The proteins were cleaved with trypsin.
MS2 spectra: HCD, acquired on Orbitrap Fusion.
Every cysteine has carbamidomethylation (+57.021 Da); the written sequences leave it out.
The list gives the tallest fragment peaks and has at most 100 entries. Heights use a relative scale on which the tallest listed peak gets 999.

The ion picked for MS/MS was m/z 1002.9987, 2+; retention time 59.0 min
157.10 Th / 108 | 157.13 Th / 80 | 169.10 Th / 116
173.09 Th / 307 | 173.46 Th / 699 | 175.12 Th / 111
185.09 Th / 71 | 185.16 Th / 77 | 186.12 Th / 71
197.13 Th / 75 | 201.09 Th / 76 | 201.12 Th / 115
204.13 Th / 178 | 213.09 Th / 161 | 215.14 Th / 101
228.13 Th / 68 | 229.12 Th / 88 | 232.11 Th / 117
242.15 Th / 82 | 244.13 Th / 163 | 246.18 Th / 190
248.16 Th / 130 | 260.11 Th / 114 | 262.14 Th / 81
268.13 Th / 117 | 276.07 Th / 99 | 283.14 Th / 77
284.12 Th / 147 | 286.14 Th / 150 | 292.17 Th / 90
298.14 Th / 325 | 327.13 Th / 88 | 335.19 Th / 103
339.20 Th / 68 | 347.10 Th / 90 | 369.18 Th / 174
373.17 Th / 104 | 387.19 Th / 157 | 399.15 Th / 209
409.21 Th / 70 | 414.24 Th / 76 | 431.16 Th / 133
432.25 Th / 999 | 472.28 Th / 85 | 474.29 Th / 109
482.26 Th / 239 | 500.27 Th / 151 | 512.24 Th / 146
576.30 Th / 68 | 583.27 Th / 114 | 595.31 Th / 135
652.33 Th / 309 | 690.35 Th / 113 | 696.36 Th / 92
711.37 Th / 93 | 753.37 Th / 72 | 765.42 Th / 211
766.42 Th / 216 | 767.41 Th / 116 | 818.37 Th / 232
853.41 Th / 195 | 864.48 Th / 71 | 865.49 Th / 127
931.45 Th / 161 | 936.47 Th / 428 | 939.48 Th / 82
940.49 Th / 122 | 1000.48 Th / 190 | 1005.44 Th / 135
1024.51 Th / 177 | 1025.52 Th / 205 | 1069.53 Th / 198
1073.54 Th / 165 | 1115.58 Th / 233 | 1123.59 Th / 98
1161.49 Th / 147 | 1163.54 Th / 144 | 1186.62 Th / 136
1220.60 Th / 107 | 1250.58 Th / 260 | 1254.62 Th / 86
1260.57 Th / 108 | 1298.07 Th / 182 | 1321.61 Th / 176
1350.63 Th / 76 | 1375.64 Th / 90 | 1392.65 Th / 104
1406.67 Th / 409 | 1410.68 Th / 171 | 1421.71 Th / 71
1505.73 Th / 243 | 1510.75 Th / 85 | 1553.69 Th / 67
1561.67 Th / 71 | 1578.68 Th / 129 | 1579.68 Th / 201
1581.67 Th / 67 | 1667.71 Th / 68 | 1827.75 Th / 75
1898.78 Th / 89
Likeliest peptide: GVETLVGEFHPYSDEVVK
Confidence in the match: 0.99
Formula: C91H137N21O30
Precursor error: -0.6 ppm
Cleavages seen: 10 of 17
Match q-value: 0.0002
Measured neutral mass: 2003.983 Da
Order not shown by the fragments: G1-V2, G7-E8, P11-D14, E15-V16, V17-K18
Matched peaks: 936.47: y8; 1406.67: y12; 1505.73: y13; 482.26: b5-H2O; 1069.53: b10; 246.18: y2; 369.18: b4-H2O; 1073.54: y9; 387.19: b4; 500.27: b5; 286.14: b3; 268.13: b3-H2O; 474.29: y4; 157.10: b2; 1220.60: y10; 472.28: a5; 753.37: y13++